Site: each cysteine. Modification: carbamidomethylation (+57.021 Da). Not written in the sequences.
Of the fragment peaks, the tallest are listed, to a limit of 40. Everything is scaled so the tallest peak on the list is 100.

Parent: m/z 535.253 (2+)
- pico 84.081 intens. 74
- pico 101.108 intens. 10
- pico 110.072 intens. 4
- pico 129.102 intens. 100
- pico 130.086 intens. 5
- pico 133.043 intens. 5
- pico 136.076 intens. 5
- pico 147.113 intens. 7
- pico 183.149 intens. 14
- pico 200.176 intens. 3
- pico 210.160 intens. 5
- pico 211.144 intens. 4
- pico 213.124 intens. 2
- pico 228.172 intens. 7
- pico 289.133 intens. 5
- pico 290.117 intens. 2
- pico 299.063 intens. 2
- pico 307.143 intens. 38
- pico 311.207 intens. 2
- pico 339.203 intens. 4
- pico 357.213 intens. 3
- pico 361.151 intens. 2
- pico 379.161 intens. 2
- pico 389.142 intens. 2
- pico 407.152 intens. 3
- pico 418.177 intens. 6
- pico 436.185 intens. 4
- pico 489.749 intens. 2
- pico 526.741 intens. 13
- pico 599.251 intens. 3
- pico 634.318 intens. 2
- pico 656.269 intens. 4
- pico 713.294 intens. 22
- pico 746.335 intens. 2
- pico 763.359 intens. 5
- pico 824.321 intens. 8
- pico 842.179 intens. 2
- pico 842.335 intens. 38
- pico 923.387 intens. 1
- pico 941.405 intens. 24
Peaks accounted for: 129.102 is y1-H2O+, 84.081 is imm(K-NH3), 842.335 is y7+, 307.143 is y2+, 941.405 is y8+, 713.294 is y6+, 526.741 is prec-NH3++, 101.108 is a1+, 824.321 is y7-H2O+, 147.113 is y1+, 228.172 is b2+, 418.177 is y3-H2O+, 136.076 is imm(Y), 763.359 is b7+, 130.086 is y1-NH3+, 210.160 is b2-H2O+, 133.043 is imm(C(cam)), 289.133 is y2-H2O+, 211.144 is b2-NH3+, 436.185 is y3+, 339.203 is b3-H2O+, 656.269 is y5+, 200.176 is a2+, 599.251 is y4+, 357.213 is b3+, 290.117 is y2-NH3+, 746.335 is b7-NH3+, 634.318 is b6+, 923.387 is b8+
Best hit: KVEGGYECK
Estimated confidence: 99%
Elemental formula: C45H72N12O16S | Intensity explained: 92% | Bond coverage: 8 of 8 | Organism: Homo sapiens | Observed mass: 1068.491 Da | Order taken from the database: none

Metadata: Sample from Homo sapiens. The sample: strain: U2OS; treatment: hydroxyurea; time: 24 h; extract: His10-SUMO-2 conjugate purification (denaturing). Peptides were produced with trypsin as the protease. How were the ions fragmented? By HCD.